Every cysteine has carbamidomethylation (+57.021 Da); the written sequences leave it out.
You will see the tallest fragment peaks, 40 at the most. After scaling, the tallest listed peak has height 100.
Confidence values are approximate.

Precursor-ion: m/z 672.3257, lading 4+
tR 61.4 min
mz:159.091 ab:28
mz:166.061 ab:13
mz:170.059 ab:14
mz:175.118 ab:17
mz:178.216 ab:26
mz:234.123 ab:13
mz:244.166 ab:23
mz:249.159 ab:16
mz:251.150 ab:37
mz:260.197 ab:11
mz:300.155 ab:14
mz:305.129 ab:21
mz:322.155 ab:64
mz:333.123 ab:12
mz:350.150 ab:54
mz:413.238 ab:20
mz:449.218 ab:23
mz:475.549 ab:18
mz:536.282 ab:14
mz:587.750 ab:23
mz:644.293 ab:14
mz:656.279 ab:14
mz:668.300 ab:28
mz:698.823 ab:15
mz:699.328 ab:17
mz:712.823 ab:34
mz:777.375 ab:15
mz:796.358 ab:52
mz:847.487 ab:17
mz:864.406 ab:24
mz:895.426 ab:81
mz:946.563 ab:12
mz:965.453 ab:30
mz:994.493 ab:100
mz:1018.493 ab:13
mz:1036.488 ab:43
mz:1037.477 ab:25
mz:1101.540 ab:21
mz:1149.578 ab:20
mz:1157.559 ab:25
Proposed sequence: IHGLDWHPDSEHILATSSQDNSVK - 90%
Mods: none
Chemical formula: C116H176N34O40
Theoretical neutral mass: 2685.2783 Da
Explained intensity: 26%
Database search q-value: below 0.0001
Protein match: GATOR2 complex protein WDR59 (WDR59, Q6PJI9)
Residues: 194-217
Species: Homo sapiens
Measured neutral mass: 2685.274 Da
Assigned peaks:
mz:159.091 ab:28 "imm(W)"
mz:166.061 ab:13 "n/a"
mz:170.059 ab:14 "n/a"
mz:175.118 ab:17 "n/a"
mz:178.216 ab:26 "n/a"
mz:234.123 ab:13 "n/a"
mz:244.166 ab:23 "n/a"
mz:249.159 ab:16 "n/a"
mz:251.150 ab:37 "b(2)"
mz:260.197 ab:11 "n/a"
mz:300.155 ab:14 "n/a"
mz:305.129 ab:21 "n/a"
mz:322.155 ab:64 "n/a"
mz:333.123 ab:12 "n/a"
mz:350.150 ab:54 "n/a"
mz:413.238 ab:20 "n/a"
mz:449.218 ab:23 "n/a"
mz:475.549 ab:18 "b(12)³⁺"
mz:536.282 ab:14 "b(5)"
mz:587.750 ab:23 "n/a"
mz:644.293 ab:14 "b(11)²⁺"
mz:656.279 ab:14 "n/a"
mz:668.300 ab:28 "n/a"
mz:698.823 ab:15 "n/a"
mz:699.328 ab:17 "n/a"
mz:712.823 ab:34 "b(12)²⁺"
mz:777.375 ab:15 "y(7)"
mz:796.358 ab:52 "n/a"
mz:847.487 ab:17 "n/a"
mz:864.406 ab:24 "y(8)"
mz:895.426 ab:81 "n/a"
mz:946.563 ab:12 "n/a"
mz:965.453 ab:30 "y(9)"
mz:994.493 ab:100 "n/a"
mz:1018.493 ab:13 "n/a"
mz:1036.488 ab:43 "y(10)"
mz:1037.477 ab:25 "n/a"
mz:1101.540 ab:21 "n/a"
mz:1149.578 ab:20 "y(11)"
mz:1157.559 ab:25 "n/a"

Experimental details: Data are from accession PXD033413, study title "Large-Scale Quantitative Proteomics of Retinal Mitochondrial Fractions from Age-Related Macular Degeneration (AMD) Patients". The origin of the sample is Homo sapiens. Protease for the digest: trypsin. MS used: Orbitrap Fusion Lumos.